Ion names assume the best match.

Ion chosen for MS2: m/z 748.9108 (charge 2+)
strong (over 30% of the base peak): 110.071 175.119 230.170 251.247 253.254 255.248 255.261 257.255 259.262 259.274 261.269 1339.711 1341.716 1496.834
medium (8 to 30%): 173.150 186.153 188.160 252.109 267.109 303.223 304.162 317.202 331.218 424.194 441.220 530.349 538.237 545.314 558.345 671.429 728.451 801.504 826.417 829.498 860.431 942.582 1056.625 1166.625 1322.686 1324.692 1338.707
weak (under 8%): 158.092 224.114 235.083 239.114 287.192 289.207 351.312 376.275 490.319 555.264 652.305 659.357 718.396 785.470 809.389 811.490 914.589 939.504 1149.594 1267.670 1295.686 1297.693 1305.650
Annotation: y_1 +K[+229.1629] 376.28; y_2 +N 490.32; b_1 +[+229.1629]-S 317.20; b_3 +LD 545.31; b_4 +N 659.36; b_6 +SN 860.43; a_1 289.21; cleaved tag 230.17
Rank 1: [+229.1629]-SLDNSNFNK[+229.1629]
P(correct): 90%
Formula: C59[13C]8H107N15[15N]2O21 | Monoisotopic mass: 1495.8037 Da | Mass error: +2.3 ppm | Matched intensity: 10% | Backbone bonds with an ion: 6 of 8 | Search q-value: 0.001 | Neutral mass: 1495.807 Da | Residues the ladder does not order: L2-D3, S5-N6
Likely also present: [+229.1629]-TGGLLGTLNHER, 2+, precursor 748.92. Ions: y_1 175.12; y_2 304.16; y_3 441.22; y_4 555.26; b_4 558.35; b_5 671.43; b_6 728.45; y_7 826.42; b_7 829.50; y_8 939.50; b_8 942.58; b_9 1056.63; y_11 1166.63

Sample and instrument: This one is from Mytilus galloprovincialis. Protease for the digest: trypsin. Instrument of acquisition: LTQ Orbitrap Elite.